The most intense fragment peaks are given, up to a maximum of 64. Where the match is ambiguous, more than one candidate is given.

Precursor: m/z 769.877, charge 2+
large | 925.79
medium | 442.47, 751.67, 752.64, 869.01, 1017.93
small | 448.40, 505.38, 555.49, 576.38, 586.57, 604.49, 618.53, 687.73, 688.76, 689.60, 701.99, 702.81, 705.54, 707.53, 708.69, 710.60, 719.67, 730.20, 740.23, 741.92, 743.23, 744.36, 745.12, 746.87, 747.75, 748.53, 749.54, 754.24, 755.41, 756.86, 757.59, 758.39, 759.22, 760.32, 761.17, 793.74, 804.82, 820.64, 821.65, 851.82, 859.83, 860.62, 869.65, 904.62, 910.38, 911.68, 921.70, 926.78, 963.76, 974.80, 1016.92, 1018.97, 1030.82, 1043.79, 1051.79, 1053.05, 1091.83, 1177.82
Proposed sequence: DFVDVMLTLGGEDK
Reliability: high
Other candidates: none
Elemental formula: C67H107N15O24S
Monoisotopic mass: 1537.7334 Da
Share of listed intensity explained: 15%
Measured neutral mass: 1537.739 Da
Residues the ladder does not order: D1-V3, D4-V5, G11-K14
Peak identities: y5 (505.38), y9 (963.76), y7 (719.67), y11 (1177.82), y4 (448.40), b8 (921.70), b7 (820.64), b6 (707.53), b10 (1091.83), y6 (618.53), b5 (576.38)

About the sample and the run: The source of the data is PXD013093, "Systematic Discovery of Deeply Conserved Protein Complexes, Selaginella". Sample source (organism): Selaginella moellendorffii. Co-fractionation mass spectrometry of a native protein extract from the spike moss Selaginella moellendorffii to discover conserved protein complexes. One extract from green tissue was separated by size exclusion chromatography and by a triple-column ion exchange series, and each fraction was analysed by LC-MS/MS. Sample details: run type: fraction series; material: green tissue; extract: native protein extract, size exclusion chromatography; fraction: SEC fraction 20. Digest: trypsin. Instrument: Orbitrap Fusion Lumos. Low-resolution MS/MS; allow 0.5 m/z on fragment masses.